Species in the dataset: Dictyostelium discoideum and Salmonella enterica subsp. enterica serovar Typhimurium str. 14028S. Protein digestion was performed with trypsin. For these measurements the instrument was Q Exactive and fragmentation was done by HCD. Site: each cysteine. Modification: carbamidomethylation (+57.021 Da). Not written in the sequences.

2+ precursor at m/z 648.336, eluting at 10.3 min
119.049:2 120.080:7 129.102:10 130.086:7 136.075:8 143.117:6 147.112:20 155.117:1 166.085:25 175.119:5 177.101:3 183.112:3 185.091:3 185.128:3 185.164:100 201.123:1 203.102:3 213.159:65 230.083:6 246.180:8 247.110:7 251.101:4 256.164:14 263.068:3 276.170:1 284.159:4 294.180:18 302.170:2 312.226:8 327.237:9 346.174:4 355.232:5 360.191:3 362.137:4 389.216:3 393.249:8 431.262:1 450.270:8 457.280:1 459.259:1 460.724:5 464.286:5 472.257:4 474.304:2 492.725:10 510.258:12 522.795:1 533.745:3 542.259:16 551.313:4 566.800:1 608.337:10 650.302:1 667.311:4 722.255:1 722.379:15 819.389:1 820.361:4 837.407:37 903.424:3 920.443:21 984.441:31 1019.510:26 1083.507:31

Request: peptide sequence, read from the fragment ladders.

The neutral mass calculated from the precursor m/z 648.336 and charge 2+ is 1294.657 Da.

y ions, from the C-terminus, starting at water plus a proton (19.018):
y1 147.112: +128.094 = K
y2 246.180: +99.068 = V
y3 393.249: +147.069 = F
y4 450.270: +57.021 = G
y5 551.313: +101.043 = T
y6 608.337: +57.024 = G
y7 722.379: +114.042 = N
y8 837.407: +115.028 = D
y9 984.441: +147.034 = M(+15.99)
y10 1083.507: +99.066 = V
The last y ion falls 212.16 short of MH+, which corresponds to a mass that would fit L/I + V

b-ion series, N-terminus onward, starting at 1.007 (a proton):
b2 213.159: +212.152 = a mass that would fit L/I + V
b3 312.226: +99.067 = V
b4 459.259: +147.033 = M(+15.99)
b? 903.424: +444.165 = unidentified residues
Delta (MH+ - H2O - last b): 374.23 = unidentified residues

The steps fix <gap 212.152>VM(ox)DNGTGFVK, where a mass stands for residues that they leave open.

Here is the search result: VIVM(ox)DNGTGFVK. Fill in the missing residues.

Gap 212.152 -> VI (212.152)
Total: 1294.659 Da calculated, 1294.657 Da from the precursor.

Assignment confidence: 99%
Matched peaks:
| m/z | ion |
|---|---|
| 147.112 | y1 |
| 246.180 | y2 |
| 393.249 | y3 |
| 450.270 | y4 |
| 551.313 | y5 |
| 608.337 | y6 |
| 722.379 | y7 |
| 837.407 | y8 |
| 984.441 | y9 |
| 492.725 | y9++ |
| 1083.507 | y10 |
| 542.259 | y10++ |
| 213.159 | b2 |
| 312.226 | b3 |
| 459.259 | b4 |
| 903.424 | b9 |
| 129.102 | y1-H2O |
| 130.086 | y1-NH3 |
| 819.389 | y8-H2O |
| 920.443 | y9-CH4SO |
| 460.724 | y9-CH4SO++ |
| 1019.510 | y10-CH4SO |
| 510.258 | y10-CH4SO++ |
| 533.745 | y10-NH3++ |
| 185.164 | a2 |
| 247.110 | internal-VM(ox) |
| 263.068 | internal-M(ox)D |
| 360.191 | internal-IVM(ox) |
| 362.137 | internal-VM(ox)D |
| 120.080 | imm(F) |